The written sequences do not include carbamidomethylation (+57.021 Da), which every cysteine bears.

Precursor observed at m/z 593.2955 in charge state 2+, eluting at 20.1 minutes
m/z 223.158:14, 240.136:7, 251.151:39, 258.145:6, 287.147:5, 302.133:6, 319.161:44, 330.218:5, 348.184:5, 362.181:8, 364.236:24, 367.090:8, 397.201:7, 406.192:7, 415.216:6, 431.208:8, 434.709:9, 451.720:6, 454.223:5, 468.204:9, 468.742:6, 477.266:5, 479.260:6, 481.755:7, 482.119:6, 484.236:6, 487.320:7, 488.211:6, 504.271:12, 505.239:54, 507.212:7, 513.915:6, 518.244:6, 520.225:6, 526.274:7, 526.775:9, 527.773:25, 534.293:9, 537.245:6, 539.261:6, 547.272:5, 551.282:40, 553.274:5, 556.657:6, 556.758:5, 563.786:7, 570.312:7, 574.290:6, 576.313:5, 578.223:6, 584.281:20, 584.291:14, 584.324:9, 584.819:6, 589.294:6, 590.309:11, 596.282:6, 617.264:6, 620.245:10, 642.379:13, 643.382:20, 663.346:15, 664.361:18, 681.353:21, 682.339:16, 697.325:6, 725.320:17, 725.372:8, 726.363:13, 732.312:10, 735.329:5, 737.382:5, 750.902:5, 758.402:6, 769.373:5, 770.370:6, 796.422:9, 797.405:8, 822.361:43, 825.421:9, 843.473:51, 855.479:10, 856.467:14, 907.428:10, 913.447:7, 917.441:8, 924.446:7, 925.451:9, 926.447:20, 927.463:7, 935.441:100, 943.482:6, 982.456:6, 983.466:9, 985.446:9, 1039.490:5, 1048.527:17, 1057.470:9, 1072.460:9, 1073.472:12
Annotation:
319.161 → y3+
505.239 → y4+
735.329 → y6+
822.361 → y7+
935.441 → y8+
1048.527 → y9+
251.151 → b2+
364.236 → b3+
681.353 → b6+
982.456 → b8+
1039.490 → b9+
302.133 → y3-NH3+
488.211 → y4-NH3+
617.264 → y5-NH3+
917.441 → y8-H2O+
534.293 → b5-H2O+
663.346 → b6-H2O+
223.158 → a2+
584.291 → prec-H2O++
Sequence: HIISTEWN(deam)GK
Estimated confidence: medium, 80%

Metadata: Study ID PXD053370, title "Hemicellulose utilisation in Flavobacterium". The sample analysed here came from Flavobacterium sp. F52. Experimental condition: strain: DSM2064 (UW101); material: whole cells; medium: minimal A medium with xyloglucan. The protein sample was treated with trypsin for digestion. Data were collected on Orbitrap Fusion.